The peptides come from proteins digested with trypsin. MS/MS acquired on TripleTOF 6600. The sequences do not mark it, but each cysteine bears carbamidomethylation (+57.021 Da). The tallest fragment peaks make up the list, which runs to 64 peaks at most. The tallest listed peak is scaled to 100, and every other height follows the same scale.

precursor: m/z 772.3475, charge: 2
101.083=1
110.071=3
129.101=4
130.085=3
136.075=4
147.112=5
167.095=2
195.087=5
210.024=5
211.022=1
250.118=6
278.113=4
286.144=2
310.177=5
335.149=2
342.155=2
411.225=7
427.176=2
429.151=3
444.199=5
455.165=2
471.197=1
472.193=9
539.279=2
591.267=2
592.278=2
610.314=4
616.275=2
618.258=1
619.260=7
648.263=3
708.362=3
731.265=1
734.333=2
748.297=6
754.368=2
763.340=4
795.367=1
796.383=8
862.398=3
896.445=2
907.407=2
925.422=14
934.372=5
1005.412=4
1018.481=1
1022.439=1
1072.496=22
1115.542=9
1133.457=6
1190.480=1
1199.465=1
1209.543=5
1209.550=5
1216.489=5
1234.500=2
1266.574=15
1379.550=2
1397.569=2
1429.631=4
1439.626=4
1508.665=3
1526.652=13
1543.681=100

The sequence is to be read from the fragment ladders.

With m/z 772.3475 and charge 2+, the precursor has a neutral mass of 1542.680 Da.

y ions read from the C-terminal end; the starting point is water plus a proton (19.018):
y1 147.112: +128.094 = K
y2 310.177: +163.065 = Y
y3 411.225: +101.048 = T
y4 539.279: +128.054 = Q
y5 610.314: +71.035 = A
y? 796.383: +186.069 = a gap, perhaps W, or A + D, or E + G
y? 925.422: +129.039 = E
y? 1072.496: +147.074 = F
y? 1209.550: +137.054 = H
y? 1266.574: +57.024 = G
y? 1429.631: +163.057 = Y
Taking the last y ion from MH+ leaves 114.06 = N

b ions read from the N-terminal end; the starting point is a proton (1.007):
b2 278.113: +277.106 = a gap, perhaps N + Y
b4 472.193: +194.080 = a gap, perhaps G + H
b5 619.260: +147.067 = F
b6 748.297: +129.037 = E
b? 934.372: +186.075 = a gap, perhaps W, or A + D, or E + G
b? 1005.412: +71.040 = A
b? 1133.457: +128.045 = Q
b? 1234.500: +101.043 = T
b? 1397.569: +163.069 = Y
Difference between MH+ less water and the last b ion: 128.11 = K

That gives NYGHFE[186.075 Da]AQTYK; these steps do not settle the rest.

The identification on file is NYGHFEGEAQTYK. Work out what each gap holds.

GE weighs 186.064, for the gap of 186.075.
Peptide mass: 1542.674 Da (calculated).

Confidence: 99%
Labelled peaks: 147.112 is y1, 310.177 is y2, 411.225 is y3, 539.279 is y4, 610.314 is y5, 796.383 is y7, 925.422 is y8, 1072.496 is y9, 1209.550 is y10, 1266.574 is y11, 1429.631 is y12, 278.113 is b2, 472.193 is b4, 619.260 is b5, 748.297 is b6, 934.372 is b8, 1005.412 is b9, 1133.457 is b10, 1234.500 is b11, 1397.569 is b12, 129.101 is y1-H2O, 130.085 is y1-NH3, 907.407 is y8-H2O, 455.165 is b4-NH3, 731.265 is b6-NH3, 1216.489 is b11-H2O, 1379.550 is b12-H2O, 250.118 is a2, 444.199 is a4, 591.267 is a5, 763.340 is prec-H2O++, 1543.681 is prec, 195.087 is internal GH, 342.155 is internal GHF, 471.197 is internal GHFE, 110.071 is H immonium, 136.075 is Y immonium